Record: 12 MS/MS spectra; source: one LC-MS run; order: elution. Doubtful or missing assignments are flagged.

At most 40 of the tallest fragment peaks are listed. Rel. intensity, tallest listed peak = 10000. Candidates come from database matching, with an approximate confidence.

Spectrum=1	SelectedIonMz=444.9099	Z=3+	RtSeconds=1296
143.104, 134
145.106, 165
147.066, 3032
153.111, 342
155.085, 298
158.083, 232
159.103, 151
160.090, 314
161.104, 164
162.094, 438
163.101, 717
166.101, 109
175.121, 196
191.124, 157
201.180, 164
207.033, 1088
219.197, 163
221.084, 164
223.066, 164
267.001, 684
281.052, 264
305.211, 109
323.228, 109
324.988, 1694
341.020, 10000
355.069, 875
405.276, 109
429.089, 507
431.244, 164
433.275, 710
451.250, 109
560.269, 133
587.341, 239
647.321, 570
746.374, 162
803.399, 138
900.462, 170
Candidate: [iTRAQ8plex]-QPGVSEQQR, probability 90%
Annotated peaks: b1 433.28, y5 647.32, b3 587.34, y1 175.12, y8 900.46, y3 431.24, y6 746.37, y7 803.40, y4 560.27, a1 405.28

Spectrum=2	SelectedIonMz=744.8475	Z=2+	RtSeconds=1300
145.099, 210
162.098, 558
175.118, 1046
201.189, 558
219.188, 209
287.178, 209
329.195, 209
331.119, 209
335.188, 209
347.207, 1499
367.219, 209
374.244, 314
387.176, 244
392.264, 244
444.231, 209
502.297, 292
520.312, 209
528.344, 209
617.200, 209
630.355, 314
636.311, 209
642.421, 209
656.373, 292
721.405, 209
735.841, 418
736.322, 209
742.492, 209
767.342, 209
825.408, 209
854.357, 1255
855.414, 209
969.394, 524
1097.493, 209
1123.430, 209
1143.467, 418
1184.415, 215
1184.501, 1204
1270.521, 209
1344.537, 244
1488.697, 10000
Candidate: [iTRAQ8plex]-SQDSMSSDTAR, probability 99%
Annotated peaks: precursor 1488.70, y3 347.21, y8 854.36, y1 175.12, y9 969.39, precursor-H2O++ 735.84, b2-H2O 502.30, y3-H2O 329.20, b2 520.31, precursor-NH3++ 736.32, y7 767.34

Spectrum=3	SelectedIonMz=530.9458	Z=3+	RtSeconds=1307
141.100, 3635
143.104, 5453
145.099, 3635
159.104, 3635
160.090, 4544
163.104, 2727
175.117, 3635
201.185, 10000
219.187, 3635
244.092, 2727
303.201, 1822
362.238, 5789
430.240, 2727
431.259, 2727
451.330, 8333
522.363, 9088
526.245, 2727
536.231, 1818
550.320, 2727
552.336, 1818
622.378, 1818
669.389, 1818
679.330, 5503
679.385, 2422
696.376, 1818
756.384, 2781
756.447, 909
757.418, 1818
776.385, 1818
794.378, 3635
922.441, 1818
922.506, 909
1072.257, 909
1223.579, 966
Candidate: [iTRAQ8plex]-GSTEDQM[Oxidation]AK[iTRAQ8plex], probability 99%
Annotated peaks: y2 522.36, b1 362.24, b5 794.38, b2-H2O 431.26, b3 550.32, y3 669.39, b5-H2O 776.39, b6 922.44

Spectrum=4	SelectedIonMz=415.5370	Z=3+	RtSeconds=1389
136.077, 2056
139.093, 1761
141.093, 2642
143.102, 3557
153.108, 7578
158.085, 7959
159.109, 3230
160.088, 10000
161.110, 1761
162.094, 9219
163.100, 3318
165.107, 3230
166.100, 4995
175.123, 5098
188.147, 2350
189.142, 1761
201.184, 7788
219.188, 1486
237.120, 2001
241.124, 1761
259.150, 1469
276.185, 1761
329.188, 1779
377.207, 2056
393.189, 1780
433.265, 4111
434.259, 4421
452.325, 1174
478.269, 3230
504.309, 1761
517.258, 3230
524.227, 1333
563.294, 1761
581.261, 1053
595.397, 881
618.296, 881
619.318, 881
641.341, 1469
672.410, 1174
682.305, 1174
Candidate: [iTRAQ8plex]-EETGMAM[Oxidation]R, probability 80%; [iTRAQ8plex]-EETGM[Oxidation]AMR, probability 10%
The doubt is over which residue is modified.
Annotated peaks (top candidate): b1 434.26, y5-CH4SO 517.26, y3 393.19, b2 563.29, y4 524.23, y6 682.31, y5 581.26

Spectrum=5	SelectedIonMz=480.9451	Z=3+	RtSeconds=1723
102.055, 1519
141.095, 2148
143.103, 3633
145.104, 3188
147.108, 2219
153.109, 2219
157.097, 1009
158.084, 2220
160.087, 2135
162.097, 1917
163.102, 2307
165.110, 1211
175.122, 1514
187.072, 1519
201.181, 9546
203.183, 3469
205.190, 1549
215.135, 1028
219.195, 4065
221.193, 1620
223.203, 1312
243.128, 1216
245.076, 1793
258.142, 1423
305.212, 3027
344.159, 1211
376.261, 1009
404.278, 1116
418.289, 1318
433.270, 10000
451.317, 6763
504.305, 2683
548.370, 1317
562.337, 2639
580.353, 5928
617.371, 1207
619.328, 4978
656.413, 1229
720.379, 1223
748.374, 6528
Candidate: [iTRAQ8plex]-QADEIEK[iTRAQ8plex], probability 99%
Annotated peaks: b1 433.27, y1 451.32, b4 748.37, y2 580.35, b3 619.33, cleaved tag 305.21, b2 504.31, y2-H2O 562.34, imm E 102.06, a4 720.38

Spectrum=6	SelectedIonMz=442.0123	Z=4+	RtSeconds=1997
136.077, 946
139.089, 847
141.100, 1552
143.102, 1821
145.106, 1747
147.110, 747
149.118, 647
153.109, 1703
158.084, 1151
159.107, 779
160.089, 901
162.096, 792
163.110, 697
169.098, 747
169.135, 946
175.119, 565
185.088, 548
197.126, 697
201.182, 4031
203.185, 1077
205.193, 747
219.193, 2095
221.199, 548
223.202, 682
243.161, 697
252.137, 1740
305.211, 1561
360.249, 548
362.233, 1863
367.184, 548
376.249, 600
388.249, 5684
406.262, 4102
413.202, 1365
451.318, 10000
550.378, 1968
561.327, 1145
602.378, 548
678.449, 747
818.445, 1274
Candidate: [iTRAQ8plex]-TPVTDPATGAVK[iTRAQ8plex], probability 99%
Annotated peaks: y1 451.32, b1 406.26, y2 550.38, cleaved tag 305.21, internal-PVTD 413.20, b5 818.45, y4 678.45, b3 602.38

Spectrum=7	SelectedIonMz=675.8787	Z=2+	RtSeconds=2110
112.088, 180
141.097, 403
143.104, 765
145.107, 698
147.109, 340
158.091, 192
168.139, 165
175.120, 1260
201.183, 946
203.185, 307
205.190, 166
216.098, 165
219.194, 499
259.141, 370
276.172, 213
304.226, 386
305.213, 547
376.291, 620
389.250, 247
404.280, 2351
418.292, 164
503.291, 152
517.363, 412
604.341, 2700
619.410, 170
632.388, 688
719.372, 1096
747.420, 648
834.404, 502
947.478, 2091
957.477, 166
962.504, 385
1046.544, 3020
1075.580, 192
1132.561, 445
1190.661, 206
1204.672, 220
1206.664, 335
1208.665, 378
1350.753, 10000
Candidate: [iTRAQ8plex]-VIDDTNITR, probability 99%
Annotated peaks: precursor 1350.75, y5 604.34, b1 404.28, y8 947.48, y1 175.12, y6 719.37, b3 632.39, b4 747.42, a1 376.29, cleaved tag 305.21, y7 834.40, b2 517.36, b6 962.50, y2-NH3 259.14, y3 389.25, y2 276.17, y1-NH3 158.09, b7 1075.58, imm R-NH3 112.09, internal-TN 216.10, y4 503.29

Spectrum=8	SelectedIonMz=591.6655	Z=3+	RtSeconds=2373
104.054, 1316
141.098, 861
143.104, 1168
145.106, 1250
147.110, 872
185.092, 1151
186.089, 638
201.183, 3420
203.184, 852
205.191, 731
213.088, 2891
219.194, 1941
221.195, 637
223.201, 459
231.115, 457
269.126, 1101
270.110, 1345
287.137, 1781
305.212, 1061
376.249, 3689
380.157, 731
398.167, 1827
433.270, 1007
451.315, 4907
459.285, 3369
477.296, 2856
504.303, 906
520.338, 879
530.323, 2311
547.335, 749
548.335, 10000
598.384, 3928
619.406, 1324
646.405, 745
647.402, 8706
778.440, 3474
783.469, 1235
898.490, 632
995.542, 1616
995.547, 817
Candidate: [iTRAQ8plex]-ATAVMPDGQFK[iTRAQ8plex], probability 99%
Annotated peaks: b3 548.34, b4 647.40, y1 451.32, y2 598.38, b1 376.25, b5 778.44, b2-H2O 459.29, internal-PD 213.09, b2 477.30, b3-H2O 530.32, internal-PDGQ 398.17, internal-PDG 270.11, a4 619.41, imm M 104.05, y4 783.47, internal-PD-CO 185.09, cleaved tag 305.21, a3 520.34, y6 995.55, internal-GQ 186.09, y5 898.49, internal-VM 231.12

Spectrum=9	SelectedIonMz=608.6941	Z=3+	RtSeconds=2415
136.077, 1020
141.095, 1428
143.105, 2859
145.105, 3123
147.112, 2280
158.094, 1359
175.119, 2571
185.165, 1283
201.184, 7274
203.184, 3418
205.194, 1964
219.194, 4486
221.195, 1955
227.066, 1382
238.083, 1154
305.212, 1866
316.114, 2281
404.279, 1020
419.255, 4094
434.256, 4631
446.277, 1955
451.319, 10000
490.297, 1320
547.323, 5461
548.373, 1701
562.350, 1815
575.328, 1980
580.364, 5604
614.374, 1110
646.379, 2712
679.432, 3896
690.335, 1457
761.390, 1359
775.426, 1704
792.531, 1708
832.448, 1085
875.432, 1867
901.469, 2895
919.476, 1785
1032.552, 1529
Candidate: [iTRAQ8plex]-NAGVEGSLIVEK[iTRAQ8plex], probability 99%
Annotated peaks: y1 451.32, y2 580.36, b3 547.32, b1 419.26, y3 679.43, b7-H2O 901.47, b4 646.38, cleaved tag 305.21, y2-H2O 562.35, b7 919.48, b5 775.43, b8 1032.55, b2 490.30, b6 832.45

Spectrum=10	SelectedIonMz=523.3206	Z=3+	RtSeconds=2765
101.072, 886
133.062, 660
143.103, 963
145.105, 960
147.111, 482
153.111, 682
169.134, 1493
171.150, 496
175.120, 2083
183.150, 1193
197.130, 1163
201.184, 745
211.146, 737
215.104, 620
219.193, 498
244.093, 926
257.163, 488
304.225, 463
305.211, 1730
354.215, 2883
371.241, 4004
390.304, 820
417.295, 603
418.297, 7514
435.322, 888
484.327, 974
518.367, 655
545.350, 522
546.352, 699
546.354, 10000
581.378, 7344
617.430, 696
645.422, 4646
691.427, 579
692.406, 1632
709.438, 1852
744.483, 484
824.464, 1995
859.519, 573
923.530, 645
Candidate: [iTRAQ8plex]-LQVVDQPLPVR, probability 99%
Annotated peaks: b2 546.35, b1 418.30, y5 581.38, b3 645.42, y3 371.24, y3-NH3 354.22, y1 175.12, y7 824.46, y6 709.44, cleaved tag 305.21, y6-NH3 692.41, internal-PV-CO 169.13, internal-PL-CO 183.15, internal-PV 197.13, y4 484.33, internal-DQ 244.09, imm Q 101.07, a1 390.30, internal-PL 211.15, a3 617.43, a2 518.37, y8 923.53, internal-VD 215.10, b5 859.52, y2-NH3 257.16, b4 744.48

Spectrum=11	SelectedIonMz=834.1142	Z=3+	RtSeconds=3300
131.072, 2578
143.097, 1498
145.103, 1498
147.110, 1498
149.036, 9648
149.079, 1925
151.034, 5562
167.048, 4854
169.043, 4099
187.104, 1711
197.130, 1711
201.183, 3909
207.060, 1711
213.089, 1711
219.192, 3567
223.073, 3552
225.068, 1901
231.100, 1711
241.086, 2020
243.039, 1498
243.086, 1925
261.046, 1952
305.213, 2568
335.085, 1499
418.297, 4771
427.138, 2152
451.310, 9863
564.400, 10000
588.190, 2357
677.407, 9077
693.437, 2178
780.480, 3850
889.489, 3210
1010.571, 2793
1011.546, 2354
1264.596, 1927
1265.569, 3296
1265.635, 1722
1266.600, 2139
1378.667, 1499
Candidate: [iTRAQ8plex]-ITSAPDMEDILTESEIK[iTRAQ8plex], probability 99%
Annotated peaks: y2 564.40, y1 451.31, b4 677.41, b1 418.30, y4 780.48, b6 889.49, y6 1010.57, cleaved tag 305.21, internal-PDMED 588.19, y3 693.44, b9 1264.60

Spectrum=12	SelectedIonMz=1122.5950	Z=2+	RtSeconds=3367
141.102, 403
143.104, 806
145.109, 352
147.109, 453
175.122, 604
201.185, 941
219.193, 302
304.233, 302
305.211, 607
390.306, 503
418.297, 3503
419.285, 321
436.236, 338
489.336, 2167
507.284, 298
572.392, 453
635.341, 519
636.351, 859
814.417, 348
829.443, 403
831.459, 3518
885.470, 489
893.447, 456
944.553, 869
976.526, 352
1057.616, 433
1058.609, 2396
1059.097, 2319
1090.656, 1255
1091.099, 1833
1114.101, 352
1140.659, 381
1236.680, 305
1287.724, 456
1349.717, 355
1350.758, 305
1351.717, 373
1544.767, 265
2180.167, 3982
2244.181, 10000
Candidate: [iTRAQ8plex]-LAM[Oxidation]QEFM[Oxidation]ILPVGAANFR, probability 90%
Annotated peaks: precursor 2244.18, y8 831.46, b1 418.30, b2 489.34, y9 944.55, cleaved tag 305.21, y1 175.12, y6 635.34, a1 390.31, y12-CH4SO 1287.72, y10 1057.62, y11-CH4SO 1140.66, y12 1351.72, precursor-NH3++ 1114.10, y8-NH3 814.42, y3 436.24

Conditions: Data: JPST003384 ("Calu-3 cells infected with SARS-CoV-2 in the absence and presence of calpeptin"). Biological source: Homo sapiens. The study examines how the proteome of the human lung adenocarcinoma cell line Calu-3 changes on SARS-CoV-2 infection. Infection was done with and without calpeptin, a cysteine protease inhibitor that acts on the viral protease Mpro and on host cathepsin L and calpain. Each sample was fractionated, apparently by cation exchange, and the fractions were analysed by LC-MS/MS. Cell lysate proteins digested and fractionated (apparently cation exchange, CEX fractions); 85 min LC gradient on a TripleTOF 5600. Sample conditions: strain: Calu-3; material: cells. The peptides result from digestion with trypsin. MS instrument: TripleTOF 5600.